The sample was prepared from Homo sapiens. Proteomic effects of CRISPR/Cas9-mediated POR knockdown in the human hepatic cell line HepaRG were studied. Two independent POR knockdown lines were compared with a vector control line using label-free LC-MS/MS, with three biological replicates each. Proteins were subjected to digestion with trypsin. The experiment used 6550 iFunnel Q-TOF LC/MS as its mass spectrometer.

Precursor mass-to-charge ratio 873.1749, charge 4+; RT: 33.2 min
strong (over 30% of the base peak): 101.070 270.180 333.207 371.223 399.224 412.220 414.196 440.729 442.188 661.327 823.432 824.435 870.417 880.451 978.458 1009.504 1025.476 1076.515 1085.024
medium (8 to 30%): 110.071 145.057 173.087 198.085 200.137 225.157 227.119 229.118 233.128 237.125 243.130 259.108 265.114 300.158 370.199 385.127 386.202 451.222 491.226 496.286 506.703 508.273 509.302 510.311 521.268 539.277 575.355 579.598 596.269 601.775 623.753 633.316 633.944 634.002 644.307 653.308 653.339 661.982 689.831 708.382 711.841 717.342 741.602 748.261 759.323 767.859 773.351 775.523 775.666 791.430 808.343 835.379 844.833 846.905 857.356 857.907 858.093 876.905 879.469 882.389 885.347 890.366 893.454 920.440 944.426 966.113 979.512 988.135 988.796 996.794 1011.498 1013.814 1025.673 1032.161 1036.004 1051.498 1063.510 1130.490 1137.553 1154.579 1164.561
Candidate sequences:
  GLVEPVNVVDNGDGTHTVTYTPSQEGPYMVSVK (confidence 90%)
Modifications: none | Calculated mass: 3488.6770 Da | Error: -1.9 ppm | Backbone bonds with an ion: 11 of 32 | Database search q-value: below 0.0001 | Neutral mass: 3488.670 Da
Identified fragments:
| m/z | ion |
|---|---|
| 101.07 | imm(Q) |
| 110.07 | imm(H) |
| 270.18 | b3 |
| 333.21 | y3 |
| 399.22 | b4 |
| 412.22 | y7(2+) |
| 414.20 | int TPSQ |
| 440.73 | y8(2+) |
| 442.19 | int PSQE |
| 491.23 | int PYMV |
| 496.29 | b5 |
| 509.30 | int PVNVV |
| 661.33 | y12(2+) |
| 708.38 | y6-H2O |
| 711.84 | y13(2+) |
| 791.43 | b8-NH3 |
| 823.43 | y7 |
| 835.38 | y15-NH3(2+) |
| 880.45 | y8 |
| 893.45 | y16(2+) |
| 1009.50 | y9 |
| 1025.48 | b20-H2O(2+) |
| 1076.52 | b21-NH3(2+) |
| 1085.02 | b21(2+) |
| 1137.55 | y10 |